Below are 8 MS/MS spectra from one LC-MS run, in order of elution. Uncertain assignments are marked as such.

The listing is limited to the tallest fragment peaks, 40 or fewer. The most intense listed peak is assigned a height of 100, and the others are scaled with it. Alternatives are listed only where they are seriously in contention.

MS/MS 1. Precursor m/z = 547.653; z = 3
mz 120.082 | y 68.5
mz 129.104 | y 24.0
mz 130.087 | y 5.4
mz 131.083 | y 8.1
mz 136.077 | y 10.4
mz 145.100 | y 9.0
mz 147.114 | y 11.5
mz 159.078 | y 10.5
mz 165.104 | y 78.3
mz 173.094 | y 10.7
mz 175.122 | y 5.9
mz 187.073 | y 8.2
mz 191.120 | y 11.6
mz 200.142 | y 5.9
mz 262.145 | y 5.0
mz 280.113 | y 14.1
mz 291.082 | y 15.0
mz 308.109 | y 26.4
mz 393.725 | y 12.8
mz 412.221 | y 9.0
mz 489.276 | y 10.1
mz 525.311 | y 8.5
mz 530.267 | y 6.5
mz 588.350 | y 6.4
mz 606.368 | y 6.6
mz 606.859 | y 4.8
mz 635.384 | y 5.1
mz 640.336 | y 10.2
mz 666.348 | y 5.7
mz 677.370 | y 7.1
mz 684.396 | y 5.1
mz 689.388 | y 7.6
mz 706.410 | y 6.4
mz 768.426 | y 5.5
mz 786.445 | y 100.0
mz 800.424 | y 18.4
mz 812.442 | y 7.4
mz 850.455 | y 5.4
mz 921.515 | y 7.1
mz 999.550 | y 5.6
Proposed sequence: GTGTIIVAKPLDAEQK (90%)
Monoisotopic mass: 1639.9145 Da
Backbone bonds with an ion: 4 of 15
Species: Homo sapiens
Stretches of unproven order: G1-T2, G3-V7, A8-K9, P10-Q15
Fragment ions: 147.11 y1, 800.42 y7, 999.55 y9, 159.08 b2, 129.10 y1-H2O, 130.09 y1-NH3, 412.22 b5-H2O, 525.31 b6-H2O, 131.08 a2

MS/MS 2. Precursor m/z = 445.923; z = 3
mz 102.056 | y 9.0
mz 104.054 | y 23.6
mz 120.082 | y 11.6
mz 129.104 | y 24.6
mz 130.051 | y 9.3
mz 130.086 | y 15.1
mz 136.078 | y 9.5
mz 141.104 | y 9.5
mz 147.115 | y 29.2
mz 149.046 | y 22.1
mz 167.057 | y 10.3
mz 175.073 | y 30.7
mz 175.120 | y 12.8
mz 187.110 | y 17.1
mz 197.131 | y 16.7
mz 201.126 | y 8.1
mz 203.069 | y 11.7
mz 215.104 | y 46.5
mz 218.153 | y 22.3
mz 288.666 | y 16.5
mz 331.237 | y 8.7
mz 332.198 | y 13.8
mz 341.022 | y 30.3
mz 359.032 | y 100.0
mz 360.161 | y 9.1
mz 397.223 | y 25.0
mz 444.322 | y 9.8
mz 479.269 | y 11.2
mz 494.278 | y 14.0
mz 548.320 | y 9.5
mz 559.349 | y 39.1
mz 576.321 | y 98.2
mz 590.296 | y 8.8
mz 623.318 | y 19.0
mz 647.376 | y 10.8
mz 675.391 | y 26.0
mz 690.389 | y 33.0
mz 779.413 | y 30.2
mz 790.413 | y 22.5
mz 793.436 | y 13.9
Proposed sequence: KPPPPELDMAIK (75%)
Fragment ions: 147.12 y1, 331.24 y3, 690.39 y6, 129.10 y1-H2O, 130.09 y1-NH3, 102.06 immonium E, 104.05 immonium M

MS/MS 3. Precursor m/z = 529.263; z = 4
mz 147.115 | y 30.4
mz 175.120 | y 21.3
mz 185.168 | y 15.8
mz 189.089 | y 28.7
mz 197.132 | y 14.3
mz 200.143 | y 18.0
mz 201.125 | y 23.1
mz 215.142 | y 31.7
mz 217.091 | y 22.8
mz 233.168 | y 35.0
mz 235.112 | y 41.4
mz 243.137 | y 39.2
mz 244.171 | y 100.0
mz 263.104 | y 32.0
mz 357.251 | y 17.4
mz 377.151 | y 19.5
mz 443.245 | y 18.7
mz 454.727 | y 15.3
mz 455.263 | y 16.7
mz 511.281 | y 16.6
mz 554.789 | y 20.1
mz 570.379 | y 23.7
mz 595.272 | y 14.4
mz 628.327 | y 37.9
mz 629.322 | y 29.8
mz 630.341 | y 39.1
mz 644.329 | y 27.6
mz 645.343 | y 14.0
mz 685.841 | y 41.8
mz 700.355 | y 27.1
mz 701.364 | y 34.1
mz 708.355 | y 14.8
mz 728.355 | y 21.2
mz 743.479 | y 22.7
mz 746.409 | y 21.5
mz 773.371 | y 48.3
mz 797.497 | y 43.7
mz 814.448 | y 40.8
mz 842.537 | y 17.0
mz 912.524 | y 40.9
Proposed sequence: IFPHLC(cam)SLC(cam)NVEC(cam)SHLK (60%)
Fragment ions: 147.12 y1, 644.33 y5, 773.37 y6, 233.17 a2

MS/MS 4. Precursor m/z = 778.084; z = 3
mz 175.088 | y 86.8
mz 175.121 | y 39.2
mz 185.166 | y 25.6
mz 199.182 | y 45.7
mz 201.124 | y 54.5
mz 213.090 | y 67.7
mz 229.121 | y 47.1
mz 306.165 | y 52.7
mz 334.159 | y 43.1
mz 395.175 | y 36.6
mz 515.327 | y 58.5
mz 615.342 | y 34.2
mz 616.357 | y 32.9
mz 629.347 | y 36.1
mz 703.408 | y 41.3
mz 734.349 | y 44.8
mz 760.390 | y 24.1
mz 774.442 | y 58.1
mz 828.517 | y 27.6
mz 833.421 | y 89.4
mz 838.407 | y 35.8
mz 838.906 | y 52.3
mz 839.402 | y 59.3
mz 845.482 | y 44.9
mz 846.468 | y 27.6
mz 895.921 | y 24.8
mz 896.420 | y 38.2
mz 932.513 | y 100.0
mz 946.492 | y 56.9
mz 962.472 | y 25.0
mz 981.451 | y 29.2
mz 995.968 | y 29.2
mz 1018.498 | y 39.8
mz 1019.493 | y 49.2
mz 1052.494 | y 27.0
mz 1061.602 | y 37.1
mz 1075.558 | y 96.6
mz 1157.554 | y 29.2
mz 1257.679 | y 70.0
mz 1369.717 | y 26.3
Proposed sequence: GEHAPELVLEPDISAASTPLASK (99%)
Monoisotopic mass: 2331.1958 Da
Backbone bonds with an ion: 11 of 22
Species: Homo sapiens
Stretches of unproven order: G1-A4, P5-L7, P11-I13, P19-K23
Fragment ions: 515.33 y5, 616.36 y6, 703.41 y7, 774.44 y8, 845.48 y9, 932.51 y10, 1257.68 y13, 629.35 y13²⁺, 395.18 b4, 734.35 b7, 833.42 b8, 946.49 b9, 1075.56 b10, 201.12 y4-NH3²⁺, 1369.72 y14-NH3, 213.09 int(PD), 229.12 int(DI)

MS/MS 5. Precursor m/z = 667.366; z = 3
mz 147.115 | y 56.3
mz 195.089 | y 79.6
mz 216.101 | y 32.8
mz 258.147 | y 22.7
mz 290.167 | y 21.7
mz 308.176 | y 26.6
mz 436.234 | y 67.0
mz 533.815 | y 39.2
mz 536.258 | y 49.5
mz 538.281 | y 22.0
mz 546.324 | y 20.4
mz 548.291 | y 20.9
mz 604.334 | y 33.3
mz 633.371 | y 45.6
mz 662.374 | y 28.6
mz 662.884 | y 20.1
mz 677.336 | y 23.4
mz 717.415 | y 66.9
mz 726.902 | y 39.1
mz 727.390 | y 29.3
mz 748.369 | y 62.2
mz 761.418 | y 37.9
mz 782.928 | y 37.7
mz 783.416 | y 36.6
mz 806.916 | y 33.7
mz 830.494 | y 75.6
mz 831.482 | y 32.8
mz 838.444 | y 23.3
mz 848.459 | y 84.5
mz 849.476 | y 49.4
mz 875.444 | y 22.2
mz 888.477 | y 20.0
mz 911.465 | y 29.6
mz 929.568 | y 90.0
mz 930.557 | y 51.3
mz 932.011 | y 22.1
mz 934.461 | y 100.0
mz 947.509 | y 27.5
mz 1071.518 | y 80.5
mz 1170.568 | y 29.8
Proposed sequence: HGLQPALLVHWAEC(cam)LQK (99%)
Monoisotopic mass: 1999.0462 Da
Backbone bonds with an ion: 14 of 16
Species: Homo sapiens
Stretches of unproven order: P5-A6, L15-Q16
Fragment ions: 147.12 y1, 548.29 y4, 677.34 y5, 748.37 y6, 934.46 y7, 1071.52 y8, 536.26 y8²⁺, 1170.57 y9, 782.93 y13²⁺, 932.01 y16²⁺, 195.09 b2, 308.18 b3, 436.23 b4, 604.33 b6, 717.42 b7, 830.49 b8, 929.57 b9, 533.82 b10²⁺, 662.37 b12²⁺, 726.90 b13²⁺, 806.92 b14²⁺, 258.15 y2-NH3, 838.44 y14-NH3²⁺, 290.17 b3-H2O

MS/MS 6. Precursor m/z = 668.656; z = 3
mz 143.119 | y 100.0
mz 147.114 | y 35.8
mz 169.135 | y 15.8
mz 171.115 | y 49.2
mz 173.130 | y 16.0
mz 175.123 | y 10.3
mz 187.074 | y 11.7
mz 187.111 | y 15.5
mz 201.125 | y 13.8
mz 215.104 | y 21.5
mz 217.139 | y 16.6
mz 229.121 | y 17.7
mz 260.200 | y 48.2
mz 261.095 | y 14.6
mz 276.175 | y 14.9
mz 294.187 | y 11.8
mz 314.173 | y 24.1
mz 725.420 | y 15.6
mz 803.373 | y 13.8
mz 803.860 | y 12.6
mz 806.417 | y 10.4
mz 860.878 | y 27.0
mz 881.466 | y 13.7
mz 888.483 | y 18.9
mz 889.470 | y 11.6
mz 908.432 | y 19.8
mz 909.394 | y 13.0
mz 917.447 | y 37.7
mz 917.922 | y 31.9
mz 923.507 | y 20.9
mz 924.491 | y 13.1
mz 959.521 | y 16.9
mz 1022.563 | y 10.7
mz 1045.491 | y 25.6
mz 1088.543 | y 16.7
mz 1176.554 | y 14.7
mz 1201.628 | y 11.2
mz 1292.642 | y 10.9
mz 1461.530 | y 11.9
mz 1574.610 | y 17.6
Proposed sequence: AVLDNSDLMHC(cam)LEMDIK (90%)
Monoisotopic mass: 2002.9162 Da
Backbone bonds with an ion: 7 of 16
Species: Homo sapiens
Stretches of unproven order: A1-V2, N5-M9, C11-D15
Fragment ions: 147.11 y1, 260.20 y2, 908.43 y7, 1045.49 y8, 803.37 y13²⁺, 860.88 y14²⁺, 171.12 b2, 143.12 a2

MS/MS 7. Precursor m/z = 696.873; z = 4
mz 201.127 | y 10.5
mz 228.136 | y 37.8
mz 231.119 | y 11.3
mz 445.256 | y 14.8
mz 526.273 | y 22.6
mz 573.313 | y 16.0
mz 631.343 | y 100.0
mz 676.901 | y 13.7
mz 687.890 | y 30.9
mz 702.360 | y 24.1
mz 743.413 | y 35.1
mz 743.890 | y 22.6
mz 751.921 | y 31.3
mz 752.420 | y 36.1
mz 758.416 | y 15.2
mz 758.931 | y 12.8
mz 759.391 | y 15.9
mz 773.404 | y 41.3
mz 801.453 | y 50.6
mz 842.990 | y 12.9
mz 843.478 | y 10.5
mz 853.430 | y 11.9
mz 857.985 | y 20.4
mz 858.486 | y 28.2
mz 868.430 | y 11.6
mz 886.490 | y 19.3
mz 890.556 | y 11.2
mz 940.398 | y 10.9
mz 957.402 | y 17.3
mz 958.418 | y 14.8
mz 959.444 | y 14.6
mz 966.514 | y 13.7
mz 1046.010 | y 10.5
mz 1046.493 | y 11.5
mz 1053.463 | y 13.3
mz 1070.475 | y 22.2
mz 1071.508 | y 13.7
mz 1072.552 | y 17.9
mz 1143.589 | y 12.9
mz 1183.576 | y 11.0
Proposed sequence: LNNDDNVDGLLVQLPLPEHIDERR (90%)
Monoisotopic mass: 2783.4202 Da
Backbone bonds with an ion: 8 of 23
Species: Homo sapiens
Stretches of unproven order: L1-N2, N3-G9, P15-L16, P17-R24
Fragment ions: 526.27 y8²⁺, 631.34 y10²⁺, 687.89 y11²⁺, 751.92 y12²⁺, 801.45 y13²⁺, 857.99 y14²⁺, 228.14 b2, 957.40 b9, 1070.48 b10, 1183.58 b11, 743.41 y12-NH3²⁺, 1053.46 b10-NH3, 752.42 y12²⁺+i, 858.49 y14²⁺+i

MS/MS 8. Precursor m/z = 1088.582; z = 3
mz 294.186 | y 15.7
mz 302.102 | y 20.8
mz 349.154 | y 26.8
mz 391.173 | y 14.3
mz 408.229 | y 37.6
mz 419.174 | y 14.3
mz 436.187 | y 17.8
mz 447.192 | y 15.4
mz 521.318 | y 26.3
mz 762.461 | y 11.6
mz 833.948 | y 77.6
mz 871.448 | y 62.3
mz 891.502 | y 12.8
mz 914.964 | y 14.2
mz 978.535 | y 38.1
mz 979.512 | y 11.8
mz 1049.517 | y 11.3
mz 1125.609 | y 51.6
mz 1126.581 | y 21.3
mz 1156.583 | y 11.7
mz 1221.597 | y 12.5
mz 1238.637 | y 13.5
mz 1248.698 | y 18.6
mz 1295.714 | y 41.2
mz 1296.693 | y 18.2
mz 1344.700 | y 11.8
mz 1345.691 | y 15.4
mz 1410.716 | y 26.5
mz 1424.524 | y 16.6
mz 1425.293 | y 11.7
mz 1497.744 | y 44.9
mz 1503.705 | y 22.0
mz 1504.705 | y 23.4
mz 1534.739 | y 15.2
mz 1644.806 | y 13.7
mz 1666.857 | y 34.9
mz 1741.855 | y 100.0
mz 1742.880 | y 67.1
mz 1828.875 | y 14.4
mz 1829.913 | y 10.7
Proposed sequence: IVNPTLDSLTLEWDPPSHPNGILTEYTLK (60%)
Fragment ions: 1248.70 y11, 1666.86 y15, 833.95 y15²⁺, 1296.69 b12

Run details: The sample was obtained from Homo sapiens. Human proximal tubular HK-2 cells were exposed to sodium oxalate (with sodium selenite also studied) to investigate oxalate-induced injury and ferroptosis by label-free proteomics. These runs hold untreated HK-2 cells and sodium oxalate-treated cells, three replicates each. Sample details: strain: HK-2; material: cells. The digestion used trypsin. Instrument used: Q Exactive. Fragmentation used: HCD.